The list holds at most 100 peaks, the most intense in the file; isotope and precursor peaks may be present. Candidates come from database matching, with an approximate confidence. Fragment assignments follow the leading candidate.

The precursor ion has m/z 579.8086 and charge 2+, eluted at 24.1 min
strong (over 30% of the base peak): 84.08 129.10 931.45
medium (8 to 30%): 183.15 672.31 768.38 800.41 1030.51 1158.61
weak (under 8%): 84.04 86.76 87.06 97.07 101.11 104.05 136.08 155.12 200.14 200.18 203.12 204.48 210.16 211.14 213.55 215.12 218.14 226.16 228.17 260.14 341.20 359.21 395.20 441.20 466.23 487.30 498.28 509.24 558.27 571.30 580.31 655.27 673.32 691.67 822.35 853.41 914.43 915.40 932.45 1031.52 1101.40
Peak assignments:
y3 +GRY	395.20
y4 +Y	558.27
y5 +N	672.31
y6 +K	800.41
y7 +M	931.45
y7^2	466.23
y8 +V	1030.51
b2 +KV	228.17
b3 +M	359.21
b4 +K	487.30
y7-17	914.43
b2-18	210.16
b2-17	211.14
b3-18	341.20
a1	101.11
a2	200.18
p-17^2	571.30
p	1158.61
internal-MK	260.14
immonium K-17	84.08
immonium N	87.06
immonium M	104.05
immonium Y	136.08
y5 isotope	673.32
y7 isotope	932.45
y8 isotope	1031.52
Leading candidate: KVMKNYGRY
Certainty: firm, 99%
Modified residues: none
Formula: C52H83N15O13S
Intensity explained: 64%
Protein: Gamma-glutamyl hydrolase (GGH, Q92820)
Organism: Homo sapiens
Measured neutral mass: 1157.603 Da
Order taken from the database: G7-Y9

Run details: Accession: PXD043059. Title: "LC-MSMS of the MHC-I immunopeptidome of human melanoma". Source organism: Homo sapiens. Recorded for this sample: extract: MHC class I immunoprecipitated peptides. The peptides were measured without protease digestion. Instrument for these spectra: orbitrap.